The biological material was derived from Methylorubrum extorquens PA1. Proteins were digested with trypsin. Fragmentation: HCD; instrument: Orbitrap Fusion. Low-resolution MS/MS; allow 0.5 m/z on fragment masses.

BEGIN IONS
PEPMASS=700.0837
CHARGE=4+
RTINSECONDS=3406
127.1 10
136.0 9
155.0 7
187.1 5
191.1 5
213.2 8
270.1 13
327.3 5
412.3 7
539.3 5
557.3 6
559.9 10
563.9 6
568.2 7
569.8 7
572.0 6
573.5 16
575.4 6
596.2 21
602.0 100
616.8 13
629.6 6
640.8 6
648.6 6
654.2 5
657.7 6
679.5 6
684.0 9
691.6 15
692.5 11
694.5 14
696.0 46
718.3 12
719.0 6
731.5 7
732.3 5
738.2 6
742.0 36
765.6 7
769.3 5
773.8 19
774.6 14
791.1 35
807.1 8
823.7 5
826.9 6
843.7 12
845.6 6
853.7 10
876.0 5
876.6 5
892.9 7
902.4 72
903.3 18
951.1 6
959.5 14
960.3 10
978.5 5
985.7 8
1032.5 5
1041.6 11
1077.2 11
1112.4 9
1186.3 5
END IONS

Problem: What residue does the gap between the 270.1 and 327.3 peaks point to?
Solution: Delta = 57.2; match: glycine (G) (residue mass 57.0).

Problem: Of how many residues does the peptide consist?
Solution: Length: 25 residues.

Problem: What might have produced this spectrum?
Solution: GPDGTFAAYDPC[Carbamidomethyl]ANEHRDHILALTR [firm]

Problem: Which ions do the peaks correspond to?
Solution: a2 127.1, immonium Y 136.0, b2 155.0, b3 270.1, b4 327.3, y7++ 412.3, b6-H2O 557.3, y5 573.5, b6 575.4, y15+++ 602.0, y17+++ 694.5, precursor-H2O++++ 696.0, y18+++ 718.3, y12++ 738.2, y19+++ 742.0, y13++ 773.8, y20+++ 791.1, y7 823.7, y14++ 853.7, y15++ 902.4, y16++ 959.5, y19++ 1112.4

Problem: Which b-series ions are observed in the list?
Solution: b2, b3, b4 and b6.

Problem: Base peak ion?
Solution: mz=602.0; ion=y15+++; description=the last 15 residues (PCANEHRDHILALTR), charge 3+

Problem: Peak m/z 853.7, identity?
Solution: mz=853.7; ion=y14++; description=the last 14 residues (CANEHRDHILALTR), charge 2+

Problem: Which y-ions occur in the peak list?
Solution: y5, y7, y12, y13, y14, y15, y16, y17, y18, y19 and y20.